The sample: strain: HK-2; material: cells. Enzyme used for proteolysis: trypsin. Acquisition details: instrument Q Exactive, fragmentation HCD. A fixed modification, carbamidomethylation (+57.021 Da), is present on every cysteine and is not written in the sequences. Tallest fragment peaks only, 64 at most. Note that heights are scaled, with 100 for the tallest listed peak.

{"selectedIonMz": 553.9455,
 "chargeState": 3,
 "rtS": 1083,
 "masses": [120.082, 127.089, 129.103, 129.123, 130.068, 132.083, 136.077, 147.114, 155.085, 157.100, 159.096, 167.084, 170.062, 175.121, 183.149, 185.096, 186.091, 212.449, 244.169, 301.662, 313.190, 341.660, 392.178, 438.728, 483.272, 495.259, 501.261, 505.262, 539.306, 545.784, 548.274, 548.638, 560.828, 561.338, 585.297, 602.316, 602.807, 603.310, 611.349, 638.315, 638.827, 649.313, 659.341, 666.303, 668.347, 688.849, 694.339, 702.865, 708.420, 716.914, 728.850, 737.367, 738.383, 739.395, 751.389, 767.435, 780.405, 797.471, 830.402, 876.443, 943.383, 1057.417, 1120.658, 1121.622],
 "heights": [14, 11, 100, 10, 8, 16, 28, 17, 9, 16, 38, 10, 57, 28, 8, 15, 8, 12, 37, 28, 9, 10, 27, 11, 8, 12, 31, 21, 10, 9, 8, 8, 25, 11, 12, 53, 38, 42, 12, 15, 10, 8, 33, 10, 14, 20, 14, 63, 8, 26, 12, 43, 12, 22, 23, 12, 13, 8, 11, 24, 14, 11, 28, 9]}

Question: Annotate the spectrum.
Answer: 175.12 y1 +R | 539.31 y4 +HQV | 668.35 y5 +E | 739.40 y6 +A | 876.44 y7 +H | 438.73 y7²⁺ | 495.26 y8²⁺ +I | 638.32 y11²⁺ +GDN | 688.85 y12²⁺ +T | 737.37 y13²⁺ +P | 728.85 y13-NH3²⁺ | 830.40 precursor²⁺

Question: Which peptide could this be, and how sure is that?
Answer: WPTGDNIHAEHQVR, confident, 99%

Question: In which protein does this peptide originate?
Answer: Pumilio homolog 1 (PUM1, Q14671), residues 110 to 123.

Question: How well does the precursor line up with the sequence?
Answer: m/z (calc) = 553.9377; error = +14.0 ppm.

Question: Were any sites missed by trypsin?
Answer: None present.